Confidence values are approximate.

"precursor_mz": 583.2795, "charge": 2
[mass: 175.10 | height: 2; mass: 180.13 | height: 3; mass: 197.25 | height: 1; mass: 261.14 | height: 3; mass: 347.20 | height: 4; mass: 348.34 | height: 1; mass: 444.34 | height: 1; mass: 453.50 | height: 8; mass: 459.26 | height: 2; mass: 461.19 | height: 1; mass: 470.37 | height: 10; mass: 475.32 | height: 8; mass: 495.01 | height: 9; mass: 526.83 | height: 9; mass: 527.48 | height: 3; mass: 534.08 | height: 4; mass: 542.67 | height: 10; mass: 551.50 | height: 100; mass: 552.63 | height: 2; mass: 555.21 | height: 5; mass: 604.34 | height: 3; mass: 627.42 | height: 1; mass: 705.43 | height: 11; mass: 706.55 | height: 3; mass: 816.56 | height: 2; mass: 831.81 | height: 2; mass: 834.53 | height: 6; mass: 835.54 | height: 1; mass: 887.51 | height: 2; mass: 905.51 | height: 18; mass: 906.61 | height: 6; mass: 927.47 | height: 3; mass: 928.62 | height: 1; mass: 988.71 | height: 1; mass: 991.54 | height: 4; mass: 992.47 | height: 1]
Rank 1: LM(ox)AETEKGDR
Confidence: 99%
Modifications: oxidation on M2; Chemical formula: C46H80N14O19S; Calculated mass: 1164.5445 Da; Error: -0.0 ppm; Bond coverage: 8 of 9; Source protein: DNA topoisomerase 4 subunit A (parC, Q45066); Residues: 758-767; Taxon: Bacillus subtilis; Residues whose order the peaks leave open: G8-D9
What each peak is: b_2 at 261.14, y_3 at 347.20, y_8^2+ at 453.50, y_4 at 475.32, y_9^2+ at 526.83, y_5 at 604.34, y_6 at 705.43, y_6 isotope at 706.55, y_7 at 834.53, y_7 isotope at 835.54, y_8-H2O at 887.51, y_8 at 905.51, y_8 isotope at 906.61, b_9 at 991.54, b_9 isotope at 992.47

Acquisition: Sampled organism(s): Bacillus subtilis subsp. subtilis str. 168. Recorded for this sample: strain: 168; material: cells; medium: LB; extract: anti-FLAG affinity pull-down, in-gel tryptic digest. Digestion protease: trypsin. Instrument used: Q Exactive Plus. The fragment scans are low resolution (about ±0.5 m/z).